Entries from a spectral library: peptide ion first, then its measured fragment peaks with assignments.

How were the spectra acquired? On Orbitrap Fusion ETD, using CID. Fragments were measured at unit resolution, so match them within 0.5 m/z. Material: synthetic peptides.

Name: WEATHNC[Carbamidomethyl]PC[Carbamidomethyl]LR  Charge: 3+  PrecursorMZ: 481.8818
Mz:170.0 | rel_int:0.101
Mz:299.0 | rel_int:0.080
Mz:316.0 | rel_int:0.110 | annotation:b2
Mz:361.7 | rel_int:0.080
Mz:370.1 | rel_int:0.126
Mz:389.3 | rel_int:0.116
Mz:410.1 | rel_int:0.090 | annotation:y6 2+
Mz:428.1 | rel_int:0.068
Mz:432.5 | rel_int:0.116
Mz:436.2 | rel_int:0.073
Mz:441.4 | rel_int:0.122
Mz:443.2 | rel_int:0.080
Mz:450.0 | rel_int:0.129
Mz:453.0 | rel_int:0.142
Mz:453.9 | rel_int:0.383
Mz:459.3 | rel_int:0.088
Mz:460.2 | rel_int:0.127 | annotation:a4
Mz:461.3 | rel_int:0.075
Mz:462.9 | rel_int:0.898
Mz:464.1 | rel_int:0.316
Mz:465.2 | rel_int:0.070
Mz:466.2 | rel_int:0.068
Mz:467.4 | rel_int:0.093
Mz:469.3 | rel_int:0.094
Mz:470.3 | rel_int:1.000
Mz:472.5 | rel_int:0.602
Mz:473.2 | rel_int:0.333
Mz:474.4 | rel_int:0.072
Mz:476.0 | rel_int:0.969 | annotation:p-H2O 3+
Mz:529.3 | rel_int:0.083 | annotation:y8 2+
Mz:545.2 | rel_int:0.249 | annotation:y4
Mz:546.2 | rel_int:0.077 | annotation:y4 isotope
Mz:563.2 | rel_int:0.073
Mz:564.7 | rel_int:0.807 | annotation:y9 2+
Mz:620.4 | rel_int:0.252 | annotation:y10-H2O 2+
Mz:629.2 | rel_int:0.419 | annotation:y10 2+
Mz:656.6 | rel_int:0.102
Mz:682.9 | rel_int:0.069
Mz:693.6 | rel_int:0.186
Mz:694.5 | rel_int:0.074
Match confidence: firm

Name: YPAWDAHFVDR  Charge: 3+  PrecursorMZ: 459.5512
Mz:136.0 | rel_int:0.046
Mz:175.0 | rel_int:0.025 | annotation:y1
Mz:209.1 | rel_int:0.028
Mz:233.1 | rel_int:0.083 | annotation:a2
Mz:261.0 | rel_int:0.072 | annotation:b2
Mz:308.8 | rel_int:0.019
Mz:332.1 | rel_int:0.025 | annotation:b3
Mz:337.3 | rel_int:0.047 | annotation:y5 2+
Mz:355.2 | rel_int:0.032
Mz:367.1 | rel_int:0.019
Mz:372.6 | rel_int:0.512 | annotation:y6 2+
Mz:373.2 | rel_int:0.166
Mz:389.2 | rel_int:0.050 | annotation:y3
Mz:405.3 | rel_int:1.000 | annotation:y10 3+
Mz:406.9 | rel_int:0.031
Mz:421.2 | rel_int:0.112 | annotation:b7 2+ or y7-H2O 2+
Mz:430.3 | rel_int:0.074 | annotation:y7 2+
Mz:431.3 | rel_int:0.036
Mz:437.9 | rel_int:0.027
Mz:441.2 | rel_int:0.027
Mz:442.2 | rel_int:0.029
Mz:444.6 | rel_int:0.037
Mz:450.4 | rel_int:0.035
Mz:453.6 | rel_int:0.027
Mz:470.1 | rel_int:0.041
Mz:494.6 | rel_int:0.026
Mz:503.2 | rel_int:0.032
Mz:523.4 | rel_int:0.169 | annotation:y8 2+
Mz:536.2 | rel_int:0.155 | annotation:y4
Mz:537.2 | rel_int:0.037 | annotation:y4 isotope
Mz:558.9 | rel_int:0.812 | annotation:y9 2+
Mz:588.8 | rel_int:0.082
Mz:596.7 | rel_int:0.019
Mz:601.6 | rel_int:0.029
Mz:602.3 | rel_int:0.032
Mz:607.4 | rel_int:0.671 | annotation:y10 2+
Mz:616.2 | rel_int:0.049
Mz:632.1 | rel_int:0.027
Mz:633.2 | rel_int:0.220 | annotation:b5
Mz:634.2 | rel_int:0.065 | annotation:b5 isotope
Match confidence: firm

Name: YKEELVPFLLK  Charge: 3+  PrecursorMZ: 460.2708
Mz:292.2 | rel_int:0.012
Mz:309.2 | rel_int:0.699 | annotation:y5 2+
Mz:309.8 | rel_int:0.143
Mz:318.1 | rel_int:0.014
Mz:332.2 | rel_int:0.047 | annotation:b5 2+
Mz:345.3 | rel_int:0.013
Mz:358.8 | rel_int:0.135 | annotation:y6 2+
Mz:359.6 | rel_int:0.023
Mz:367.8 | rel_int:0.454
Mz:368.7 | rel_int:0.012
Mz:372.8 | rel_int:0.142 | annotation:b6-H2O 2+
Mz:381.8 | rel_int:0.872 | annotation:b6 2+
Mz:382.7 | rel_int:0.029
Mz:421.2 | rel_int:0.011
Mz:430.2 | rel_int:0.011
Mz:442.2 | rel_int:0.010
Mz:520.3 | rel_int:0.020 | annotation:y4
Mz:550.2 | rel_int:0.016
Mz:616.4 | rel_int:0.011
Mz:617.3 | rel_int:1.000 | annotation:y5
Mz:618.3 | rel_int:0.279 | annotation:y5 isotope
Mz:619.3 | rel_int:0.018
Mz:649.3 | rel_int:0.027
Mz:663.2 | rel_int:0.195 | annotation:b5
Mz:664.2 | rel_int:0.047 | annotation:b5 isotope
Mz:716.3 | rel_int:0.020 | annotation:y6
Mz:762.3 | rel_int:0.262 | annotation:b6
Mz:763.3 | rel_int:0.086 | annotation:b6 isotope
Match confidence: firm

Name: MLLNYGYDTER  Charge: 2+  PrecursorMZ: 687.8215
Mz:217.1 | rel_int:0.130 | annotation:a2
Mz:245.0 | rel_int:0.140 | annotation:b2
Mz:358.1 | rel_int:0.106 | annotation:b3
Mz:405.2 | rel_int:0.113 | annotation:y3
Mz:427.1 | rel_int:0.036
Mz:455.2 | rel_int:0.061 | annotation:b4-NH3
Mz:472.2 | rel_int:0.111 | annotation:b4
Mz:505.1 | rel_int:0.034
Mz:520.2 | rel_int:0.170 | annotation:y4
Mz:521.2 | rel_int:0.027 | annotation:y4 isotope
Mz:522.2 | rel_int:0.058
Mz:556.9 | rel_int:0.041
Mz:559.3 | rel_int:0.033
Mz:565.8 | rel_int:0.317 | annotation:y9 2+
Mz:590.2 | rel_int:0.098
Mz:607.2 | rel_int:0.053 | annotation:a5
Mz:618.2 | rel_int:0.178 | annotation:b5-NH3
Mz:622.4 | rel_int:0.065 | annotation:y10 2+
Mz:635.3 | rel_int:0.292 | annotation:b5
Mz:636.2 | rel_int:0.044 | annotation:b5 isotope
Mz:659.5 | rel_int:0.074
Mz:665.2 | rel_int:0.037 | annotation:y5-H2O
Mz:669.5 | rel_int:0.029
Mz:670.3 | rel_int:0.059
Mz:675.3 | rel_int:0.068 | annotation:b6-NH3
Mz:678.9 | rel_int:0.340 | annotation:p-H2O 2+
Mz:679.7 | rel_int:0.080
Mz:683.2 | rel_int:0.025 | annotation:y5
Mz:740.2 | rel_int:1.000 | annotation:y6
Mz:741.2 | rel_int:0.161 | annotation:y6 isotope
Mz:838.3 | rel_int:0.069 | annotation:b7-NH3
Mz:855.4 | rel_int:0.037 | annotation:b7
Mz:903.3 | rel_int:0.487 | annotation:y7
Mz:904.3 | rel_int:0.095 | annotation:y7 isotope
Mz:970.3 | rel_int:0.042 | annotation:b8
Mz:1017.3 | rel_int:0.574 | annotation:y8
Mz:1018.4 | rel_int:0.123 | annotation:y8 isotope
Mz:1113.4 | rel_int:0.041 | annotation:y9-NH3
Mz:1130.4 | rel_int:0.464 | annotation:y9
Mz:1131.4 | rel_int:0.114 | annotation:y9 isotope
Match confidence: firm